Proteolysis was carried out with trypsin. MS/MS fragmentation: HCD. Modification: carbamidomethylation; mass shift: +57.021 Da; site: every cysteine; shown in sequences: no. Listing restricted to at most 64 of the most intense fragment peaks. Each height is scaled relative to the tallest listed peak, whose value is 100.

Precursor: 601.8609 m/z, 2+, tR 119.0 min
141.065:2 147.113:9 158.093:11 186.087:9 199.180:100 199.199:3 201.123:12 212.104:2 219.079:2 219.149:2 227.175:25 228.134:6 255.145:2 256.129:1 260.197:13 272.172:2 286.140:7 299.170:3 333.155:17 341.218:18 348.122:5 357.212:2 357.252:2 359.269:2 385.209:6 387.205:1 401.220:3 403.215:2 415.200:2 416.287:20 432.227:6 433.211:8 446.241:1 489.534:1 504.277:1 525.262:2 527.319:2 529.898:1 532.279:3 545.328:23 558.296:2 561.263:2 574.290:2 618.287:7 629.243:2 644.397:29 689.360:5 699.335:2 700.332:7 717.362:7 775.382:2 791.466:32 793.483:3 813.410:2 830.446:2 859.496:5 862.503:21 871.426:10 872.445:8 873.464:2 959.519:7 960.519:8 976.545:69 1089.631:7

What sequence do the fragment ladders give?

Precursor neutral mass is 1201.707 Da (m/z 601.8609, charge state 2+).

y ladder as read from the C-terminus, with water plus a proton (19.018) as the base:
y1 147.113: +128.095 = K
y2 260.197: +113.084 = L/I
y3 359.269: +99.072 = V
y4 416.287: +57.018 = G
y5 545.328: +129.041 = E
y6 644.397: +99.069 = V
y7 791.466: +147.069 = F
y8 862.503: +71.037 = A
y9 976.545: +114.042 = N
y10 1089.631: +113.086 = L/I
Interval from the last y ion to the full peptide (MH+): 113.08 = L/I

b series, read from the N-terminus, beginning at a proton (1.007):
b2 227.175: +226.168 = maybe L/I + L/I
b3 341.218: +114.043 = N

The match is the peptide LINAFVEGVIK. Its calculated mass is 1201.707 Da. Caveat: nothing in these steps tells L from I.

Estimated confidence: very strong, 99%
Annotated peaks: 199.180 a(2) | 976.545 y(9) | 791.466 y(7) | 644.397 y(6) | 227.175 b(2) | 545.328 y(5) | 862.503 y(8) | 416.287 y(4) | 341.218 b(3) | 333.155 int. NAF | 260.197 y(2) | 158.093 int. NA-CO | 186.087 int. NA | 147.113 y(1) | 960.519 y(9)-NH3 isotope | 286.140 int. VEG | 959.519 y(9)-NH3 | 1089.631 y(10) | 385.209 int. VEGV | 228.134 int. IN | 299.170 int. INA | 527.319 y(5)-H2O | 359.269 y(3) | 446.241 int. INAF